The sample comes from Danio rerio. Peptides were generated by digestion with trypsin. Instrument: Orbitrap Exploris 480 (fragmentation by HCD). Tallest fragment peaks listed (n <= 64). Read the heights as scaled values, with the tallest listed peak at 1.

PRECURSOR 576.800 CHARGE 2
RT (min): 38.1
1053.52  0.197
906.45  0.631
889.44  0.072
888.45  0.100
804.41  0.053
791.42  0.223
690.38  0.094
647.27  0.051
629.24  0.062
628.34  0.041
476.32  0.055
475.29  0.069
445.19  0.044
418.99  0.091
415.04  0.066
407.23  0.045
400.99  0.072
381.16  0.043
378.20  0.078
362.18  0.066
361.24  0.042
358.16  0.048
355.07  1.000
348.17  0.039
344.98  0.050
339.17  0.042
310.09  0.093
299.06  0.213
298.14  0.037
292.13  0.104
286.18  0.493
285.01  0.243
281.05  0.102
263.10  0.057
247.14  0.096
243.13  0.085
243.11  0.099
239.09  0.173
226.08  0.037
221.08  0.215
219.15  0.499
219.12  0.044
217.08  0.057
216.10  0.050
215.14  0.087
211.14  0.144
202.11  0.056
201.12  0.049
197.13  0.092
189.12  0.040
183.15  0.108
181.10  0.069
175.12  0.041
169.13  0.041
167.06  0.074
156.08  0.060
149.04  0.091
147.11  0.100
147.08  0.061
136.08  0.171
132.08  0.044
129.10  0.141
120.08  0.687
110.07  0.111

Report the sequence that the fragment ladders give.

For the precursor at m/z 576.800 in charge state 2+, the neutral mass is 1151.585 Da.

y ions: C-terminus first, starting mass water plus a proton (19.018):
y1 147.11: +128.09 = K
y3 361.24: +214.13 = a gap that may be L/I + T (this step gives no order)
y4 475.29: +114.05 = N
y6 690.38: +215.09 = a gap that may be N + T, or Q + S (this step gives no order)
y7 791.42: +101.04 = T
y8 906.45: +115.03 = D
y9 1053.52: +147.07 = F
From the last y ion to the whole peptide (MH+): 99.07 = V

Putting the steps together: VFDT<gap 215.09>N<gap 214.13>K. This is not a full sequence.

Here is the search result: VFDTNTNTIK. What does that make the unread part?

Gap 215.09 -> NT (215.091)
Gap 214.13 -> TI (214.132)
Peptide mass: 1151.582 Da (calculated).

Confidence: 0.99
Annotation: y1 = 147.11, y3 = 361.24, y4 = 475.29, y6 = 690.38, y7 = 791.42, y8 = 906.45, y9 = 1053.52, b2 = 247.14, y1-H2O = 129.10, y8-H2O = 888.45, a2 = 219.15, F immonium = 120.08